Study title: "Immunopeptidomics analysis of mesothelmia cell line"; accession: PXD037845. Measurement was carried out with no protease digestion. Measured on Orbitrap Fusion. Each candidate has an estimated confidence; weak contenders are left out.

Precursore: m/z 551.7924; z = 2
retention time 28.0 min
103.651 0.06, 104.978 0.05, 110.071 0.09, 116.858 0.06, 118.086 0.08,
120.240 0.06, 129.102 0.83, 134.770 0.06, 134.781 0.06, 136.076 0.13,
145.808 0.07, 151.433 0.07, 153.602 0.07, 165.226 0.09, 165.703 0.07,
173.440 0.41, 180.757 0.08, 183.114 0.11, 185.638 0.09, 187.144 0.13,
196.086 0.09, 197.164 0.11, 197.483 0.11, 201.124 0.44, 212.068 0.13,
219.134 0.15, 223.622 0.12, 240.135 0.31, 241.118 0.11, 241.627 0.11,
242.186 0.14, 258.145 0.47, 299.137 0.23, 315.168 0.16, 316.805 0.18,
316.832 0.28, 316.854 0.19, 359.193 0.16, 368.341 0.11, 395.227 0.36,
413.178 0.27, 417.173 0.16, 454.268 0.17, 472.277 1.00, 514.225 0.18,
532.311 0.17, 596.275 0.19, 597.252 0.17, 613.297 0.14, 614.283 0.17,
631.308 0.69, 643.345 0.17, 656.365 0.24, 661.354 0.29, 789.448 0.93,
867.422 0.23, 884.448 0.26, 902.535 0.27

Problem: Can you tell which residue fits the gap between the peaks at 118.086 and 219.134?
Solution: The gap equals 101.048 and corresponds to threonine (T), which has a residue mass of 101.048.

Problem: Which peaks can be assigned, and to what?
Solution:
118.086	y1 +V
219.134	y2 +T
631.308	y6
258.145	b2 +KE
359.193	b3 +T
472.277	b4 +L
656.365	b6 +PS
884.448	b8 +NN
201.124	y2-H2O
315.168	y3-H2O
613.297	y6-H2O
614.283	y6-NH3
240.135	b2-H2O
241.118	b2-NH3
454.268	b4-H2O
867.422	b8-NH3
299.137	internal-PSN
413.178	internal-PSNN
417.173	internal-SNNT
514.225	internal-PSNNT

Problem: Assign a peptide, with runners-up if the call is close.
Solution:
1) KETLPSNNTV 0.99